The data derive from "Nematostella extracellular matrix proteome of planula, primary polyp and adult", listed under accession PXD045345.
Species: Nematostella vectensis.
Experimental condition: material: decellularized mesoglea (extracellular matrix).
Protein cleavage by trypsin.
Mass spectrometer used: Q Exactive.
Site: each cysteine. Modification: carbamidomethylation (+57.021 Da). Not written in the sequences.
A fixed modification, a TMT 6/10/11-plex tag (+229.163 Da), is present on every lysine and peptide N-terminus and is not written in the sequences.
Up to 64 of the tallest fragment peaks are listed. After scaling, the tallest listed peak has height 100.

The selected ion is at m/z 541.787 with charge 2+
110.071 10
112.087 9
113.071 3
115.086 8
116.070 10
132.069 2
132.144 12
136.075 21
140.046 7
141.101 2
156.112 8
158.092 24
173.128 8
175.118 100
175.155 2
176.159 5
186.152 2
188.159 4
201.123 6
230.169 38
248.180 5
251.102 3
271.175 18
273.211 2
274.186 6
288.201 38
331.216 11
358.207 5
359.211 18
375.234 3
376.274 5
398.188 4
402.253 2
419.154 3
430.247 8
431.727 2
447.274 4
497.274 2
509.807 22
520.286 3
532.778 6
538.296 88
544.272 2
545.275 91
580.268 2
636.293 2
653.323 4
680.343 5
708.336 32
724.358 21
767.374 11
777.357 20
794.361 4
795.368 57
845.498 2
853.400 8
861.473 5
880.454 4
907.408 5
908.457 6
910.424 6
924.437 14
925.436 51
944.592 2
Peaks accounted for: y1 +R 175.118 | y2 +I 288.201 | y3 +S 375.234 | y4 +Y 538.296 | y5 +D 653.323 | y6 +A 724.358 | b1 +E 359.211 | b2 +A 430.247 | b3 +D 545.275 | b4 +Y 708.336 | b5 +S 795.368 | b6 +I 908.457 | y1-17 158.092 | y2-17 271.175 | y3-17 358.207 | y4-18 520.286 | y5-17 636.293 | b5-18 777.357 | a1 331.216 | a2 402.253 | a4 680.343 | a5 767.374 | a6 880.454 | parent-18^2 532.778 | internal-SI-28 173.128 | internal-SI 201.123 | internal-YS 251.102 | Imm-R-17 112.087 | Imm-Y 136.075 | tag ion 230.169
Putative peptide: EADYSIR
Chance of being right: 99%
From protein: K Homology domain-containing protein (NEMVEDRAFT_v1g247556, A7SUX0)
Position in protein: 74-80
Protein's organism: Nematostella vectensis